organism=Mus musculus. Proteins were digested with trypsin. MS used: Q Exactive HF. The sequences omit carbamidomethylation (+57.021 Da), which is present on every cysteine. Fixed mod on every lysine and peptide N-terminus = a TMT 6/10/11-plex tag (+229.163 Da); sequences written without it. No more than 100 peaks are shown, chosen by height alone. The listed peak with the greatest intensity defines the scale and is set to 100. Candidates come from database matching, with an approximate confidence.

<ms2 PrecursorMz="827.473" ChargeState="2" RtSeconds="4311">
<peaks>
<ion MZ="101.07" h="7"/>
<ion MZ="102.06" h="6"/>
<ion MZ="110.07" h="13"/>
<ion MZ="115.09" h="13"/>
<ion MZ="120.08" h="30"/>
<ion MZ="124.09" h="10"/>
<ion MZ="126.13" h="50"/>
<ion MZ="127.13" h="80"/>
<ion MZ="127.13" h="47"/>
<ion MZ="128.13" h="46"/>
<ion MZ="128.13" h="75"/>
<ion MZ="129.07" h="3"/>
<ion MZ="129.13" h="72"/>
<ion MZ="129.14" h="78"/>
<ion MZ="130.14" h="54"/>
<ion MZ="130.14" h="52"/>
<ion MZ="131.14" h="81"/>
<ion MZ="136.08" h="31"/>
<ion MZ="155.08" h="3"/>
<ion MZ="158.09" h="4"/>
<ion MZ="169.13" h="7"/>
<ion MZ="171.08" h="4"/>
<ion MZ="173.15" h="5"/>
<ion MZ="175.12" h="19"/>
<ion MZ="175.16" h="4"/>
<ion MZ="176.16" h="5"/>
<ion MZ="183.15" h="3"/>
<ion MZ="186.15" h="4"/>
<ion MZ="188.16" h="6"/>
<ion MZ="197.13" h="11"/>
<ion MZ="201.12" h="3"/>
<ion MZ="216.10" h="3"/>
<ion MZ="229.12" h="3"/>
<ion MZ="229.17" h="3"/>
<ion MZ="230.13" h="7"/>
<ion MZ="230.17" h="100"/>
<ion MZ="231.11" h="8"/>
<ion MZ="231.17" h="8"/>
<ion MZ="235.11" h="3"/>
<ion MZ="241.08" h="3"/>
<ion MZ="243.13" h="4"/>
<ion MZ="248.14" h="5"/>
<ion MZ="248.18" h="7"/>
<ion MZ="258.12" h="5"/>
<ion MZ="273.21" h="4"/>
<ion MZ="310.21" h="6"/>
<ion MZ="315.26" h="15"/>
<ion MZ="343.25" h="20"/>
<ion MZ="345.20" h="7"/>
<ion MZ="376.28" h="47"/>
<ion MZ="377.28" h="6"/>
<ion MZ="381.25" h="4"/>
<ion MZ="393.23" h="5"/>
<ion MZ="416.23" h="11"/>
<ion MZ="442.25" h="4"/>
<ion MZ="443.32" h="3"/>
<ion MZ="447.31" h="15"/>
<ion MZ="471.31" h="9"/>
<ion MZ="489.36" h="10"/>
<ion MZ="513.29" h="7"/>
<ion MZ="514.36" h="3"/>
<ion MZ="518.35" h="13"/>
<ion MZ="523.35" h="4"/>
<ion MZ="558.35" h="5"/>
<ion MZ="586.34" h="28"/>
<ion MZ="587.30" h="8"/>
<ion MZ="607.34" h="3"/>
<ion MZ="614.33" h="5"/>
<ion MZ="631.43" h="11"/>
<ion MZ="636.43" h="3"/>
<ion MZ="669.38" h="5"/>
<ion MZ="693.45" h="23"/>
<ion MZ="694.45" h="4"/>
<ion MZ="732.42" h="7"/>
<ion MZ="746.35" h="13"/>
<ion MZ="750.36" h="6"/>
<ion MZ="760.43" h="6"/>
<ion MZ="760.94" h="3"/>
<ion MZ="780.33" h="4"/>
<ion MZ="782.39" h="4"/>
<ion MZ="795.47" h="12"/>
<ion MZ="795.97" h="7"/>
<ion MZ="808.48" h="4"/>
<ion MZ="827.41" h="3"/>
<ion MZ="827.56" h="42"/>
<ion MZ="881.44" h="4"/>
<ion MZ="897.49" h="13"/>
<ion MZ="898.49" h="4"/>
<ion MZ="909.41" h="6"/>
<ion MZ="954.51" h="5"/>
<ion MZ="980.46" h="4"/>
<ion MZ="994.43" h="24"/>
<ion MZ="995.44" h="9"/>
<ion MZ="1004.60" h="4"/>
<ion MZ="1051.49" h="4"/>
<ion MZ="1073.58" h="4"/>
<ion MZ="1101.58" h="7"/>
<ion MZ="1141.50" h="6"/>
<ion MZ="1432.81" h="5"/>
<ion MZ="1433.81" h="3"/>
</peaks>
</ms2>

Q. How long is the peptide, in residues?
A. It contains 10 residues.

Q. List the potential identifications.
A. LQDM(ox)LDGFIK (0.99)

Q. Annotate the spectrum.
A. 101.07: Q immonium; 120.08: F immonium; 126.13: reporter; 127.13: reporter; 127.13: reporter; 128.13: reporter; 128.13: reporter; 129.13: reporter; 129.14: reporter; 130.14: reporter; 130.14: reporter; 131.14: reporter; 230.17: intact tag; 231.17: intact tag M+1; 315.26: a1; 343.25: b1; 376.28: y1; 377.28: y1 M+1; 443.32: a2; 471.31: b2; 489.36: y2; 558.35: a3; 586.34: b3; 636.43: y3; 669.38: b4-64; 693.45: y4; 694.45: y4 M+1; 795.47: precursor-64^2; 795.97: precursor-64^2 M+1; 808.48: y5; 897.49: b6-64; 898.49: b6-64 M+1; 954.51: b7-64; 1004.60: y7-64; 1101.58: b8-64
Probably co-isolated: EDSGQYAAYISNAVGAAYSSAR, 3+, precursor 827.40. Ions: 175.12: y1; 746.35: b5; 909.41: b6; 980.46: b7; 1051.49: b8